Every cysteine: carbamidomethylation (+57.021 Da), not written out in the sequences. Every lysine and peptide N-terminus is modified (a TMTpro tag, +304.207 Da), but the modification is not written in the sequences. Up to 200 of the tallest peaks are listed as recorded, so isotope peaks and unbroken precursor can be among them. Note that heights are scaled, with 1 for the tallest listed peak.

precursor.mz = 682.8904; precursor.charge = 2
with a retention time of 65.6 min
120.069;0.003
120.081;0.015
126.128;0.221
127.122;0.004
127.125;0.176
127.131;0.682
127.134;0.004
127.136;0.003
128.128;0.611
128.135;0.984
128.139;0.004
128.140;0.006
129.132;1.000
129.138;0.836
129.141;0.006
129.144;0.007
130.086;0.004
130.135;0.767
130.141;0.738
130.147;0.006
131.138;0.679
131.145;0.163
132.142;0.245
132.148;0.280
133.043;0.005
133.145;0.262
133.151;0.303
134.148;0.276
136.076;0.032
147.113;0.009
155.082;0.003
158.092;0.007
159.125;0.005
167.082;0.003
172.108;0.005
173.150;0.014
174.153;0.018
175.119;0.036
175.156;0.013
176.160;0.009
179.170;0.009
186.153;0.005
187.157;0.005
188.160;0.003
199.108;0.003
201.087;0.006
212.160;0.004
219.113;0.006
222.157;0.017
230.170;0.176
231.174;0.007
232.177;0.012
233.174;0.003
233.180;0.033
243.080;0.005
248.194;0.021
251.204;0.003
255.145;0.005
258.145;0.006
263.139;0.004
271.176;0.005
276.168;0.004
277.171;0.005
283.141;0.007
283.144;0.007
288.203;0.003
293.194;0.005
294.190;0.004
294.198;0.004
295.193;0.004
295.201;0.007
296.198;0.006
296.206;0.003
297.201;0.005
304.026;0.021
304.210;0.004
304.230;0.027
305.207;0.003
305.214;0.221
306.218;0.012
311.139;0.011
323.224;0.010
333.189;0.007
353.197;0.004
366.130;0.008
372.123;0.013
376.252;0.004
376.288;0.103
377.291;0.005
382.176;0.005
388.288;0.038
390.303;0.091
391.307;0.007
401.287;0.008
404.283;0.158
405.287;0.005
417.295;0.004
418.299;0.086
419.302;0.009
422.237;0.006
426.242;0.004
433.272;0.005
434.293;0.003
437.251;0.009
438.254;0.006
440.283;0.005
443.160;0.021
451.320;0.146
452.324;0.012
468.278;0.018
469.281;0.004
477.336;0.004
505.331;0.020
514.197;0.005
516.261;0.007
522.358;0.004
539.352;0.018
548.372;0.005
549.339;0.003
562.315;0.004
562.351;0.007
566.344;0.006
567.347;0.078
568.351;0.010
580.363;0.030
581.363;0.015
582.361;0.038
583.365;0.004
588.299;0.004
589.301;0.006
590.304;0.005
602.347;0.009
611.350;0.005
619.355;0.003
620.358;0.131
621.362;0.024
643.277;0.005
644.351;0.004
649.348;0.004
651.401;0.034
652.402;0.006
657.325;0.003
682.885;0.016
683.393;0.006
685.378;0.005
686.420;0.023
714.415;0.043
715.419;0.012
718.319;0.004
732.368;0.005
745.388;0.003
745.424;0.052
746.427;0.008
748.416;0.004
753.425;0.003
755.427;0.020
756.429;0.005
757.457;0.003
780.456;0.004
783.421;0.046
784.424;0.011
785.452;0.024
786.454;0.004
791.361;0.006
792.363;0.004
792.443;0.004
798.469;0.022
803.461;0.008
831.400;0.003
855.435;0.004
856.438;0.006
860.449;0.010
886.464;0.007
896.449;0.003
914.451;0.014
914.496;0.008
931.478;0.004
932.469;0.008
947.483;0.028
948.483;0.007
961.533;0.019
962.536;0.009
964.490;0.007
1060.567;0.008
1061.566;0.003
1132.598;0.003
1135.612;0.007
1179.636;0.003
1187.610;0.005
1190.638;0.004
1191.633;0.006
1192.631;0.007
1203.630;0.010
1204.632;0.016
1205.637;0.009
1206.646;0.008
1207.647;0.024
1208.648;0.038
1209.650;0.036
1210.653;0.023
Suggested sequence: QESVSELLR - fairly high, 90%
Mods: only the fixed ones | Elemental formula: C52[13C]7H102N14[15N]2O20 | Monoisotopic mass: 1363.7632 Da | Error: +2.2 ppm | Matched intensity: 78% | Bond coverage: 7 of 8 | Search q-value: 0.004 | Residues whose order the peaks leave open: S5-E6
Matched peaks: y_1 at 175.119; y_2 at 288.203; y_3 at 401.287; y_7 at 803.461; b_1 at 433.272; b_2 at 562.315; b_3 at 649.348; b_4 at 748.416; b_6 at 964.490; y_1-17 at 158.092; y_2-17 at 271.176; y_7-18 at 785.452; y_8-18 at 914.496; parent^2+ at 682.885; cleaved tag at 305.214; tag reporter at 126.128; tag reporter at 127.122; tag reporter at 127.125; tag reporter at 127.131; tag reporter at 127.134; tag reporter at 127.136; tag reporter at 128.128; tag reporter at 128.135; tag reporter at 128.139; tag reporter at 128.140; tag reporter at 129.132; tag reporter at 129.138; tag reporter at 129.141; tag reporter at 129.144; tag reporter at 130.135; tag reporter at 130.141; tag reporter at 130.147; tag reporter at 131.138; tag reporter at 131.145; tag reporter at 132.142; tag reporter at 132.148; tag reporter at 133.145; tag reporter at 133.151; tag reporter at 134.148; cleaved tag isotope at 306.218; parent^2+ isotope at 683.393; y_7-18 isotope at 786.454

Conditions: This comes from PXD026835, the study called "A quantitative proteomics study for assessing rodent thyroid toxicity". Derived from Rattus norvegicus. Recorded for this sample: strain: Wistar (RjHan:WI), male; material: liver; fraction: 1. Enzyme: trypsin. Spectra were recorded on Q Exactive HF using HCD fragmentation.